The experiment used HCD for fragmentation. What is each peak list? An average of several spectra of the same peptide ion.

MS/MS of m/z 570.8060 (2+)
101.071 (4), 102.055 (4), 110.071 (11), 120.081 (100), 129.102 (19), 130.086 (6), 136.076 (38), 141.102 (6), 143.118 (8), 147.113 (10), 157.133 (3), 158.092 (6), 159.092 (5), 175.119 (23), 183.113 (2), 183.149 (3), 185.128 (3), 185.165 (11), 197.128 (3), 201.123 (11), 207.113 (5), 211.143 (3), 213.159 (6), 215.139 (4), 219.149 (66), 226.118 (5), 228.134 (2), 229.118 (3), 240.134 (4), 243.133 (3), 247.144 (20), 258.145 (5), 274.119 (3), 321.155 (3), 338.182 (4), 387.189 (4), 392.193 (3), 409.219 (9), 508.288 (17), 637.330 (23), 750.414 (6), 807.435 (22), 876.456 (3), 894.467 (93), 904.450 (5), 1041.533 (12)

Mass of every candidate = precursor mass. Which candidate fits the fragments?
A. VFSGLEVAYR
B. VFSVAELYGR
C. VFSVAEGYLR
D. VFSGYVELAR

A = VFSGLEVAYR. Count the b and y ions that match: 10 for A, 7 for B, 7 for C and 6 for D.

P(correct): 0.99
Peaks accounted for:
102.055	E immonium
120.081	F immonium
136.076	Y immonium
158.092	y1-NH3
175.119	y1
201.123	internal EV-CO
215.139	internal LE-CO
219.149	a2
229.118	internal EV
240.134	internal SGL-H2O
243.133	internal LE
247.144	b2
258.145	internal SGL
321.155	y2-NH3
338.182	y2
387.189	internal SGLE
392.193	y3-NH3
409.219	y3
508.288	y4
637.330	y5
750.414	y6
807.435	y7
876.456	y8-H2O
894.467	y8
1041.533	y9